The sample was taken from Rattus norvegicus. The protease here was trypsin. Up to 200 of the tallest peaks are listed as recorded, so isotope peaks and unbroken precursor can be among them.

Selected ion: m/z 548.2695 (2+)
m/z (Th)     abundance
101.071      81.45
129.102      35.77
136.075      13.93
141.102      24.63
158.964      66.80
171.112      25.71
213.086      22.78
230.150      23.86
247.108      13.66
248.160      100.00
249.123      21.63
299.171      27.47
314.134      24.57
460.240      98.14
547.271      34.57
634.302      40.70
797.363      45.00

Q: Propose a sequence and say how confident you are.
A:
- LGQYSSPDTK: confident

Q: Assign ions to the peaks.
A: 248.160 y2; 460.240 y4; 634.302 y6; 797.363 y7; 171.112 b2; 299.171 b3; 129.102 y1-H2O; 230.150 y2-H2O; 213.086 int. PD; 314.134 int. PDT; 101.071 imm(Q); 136.075 imm(Y)

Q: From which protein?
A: Complement C4 (C4, P08649), residues 689 to 698 (other genes whose proteins hold it: 2).

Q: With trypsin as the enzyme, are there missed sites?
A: Zero.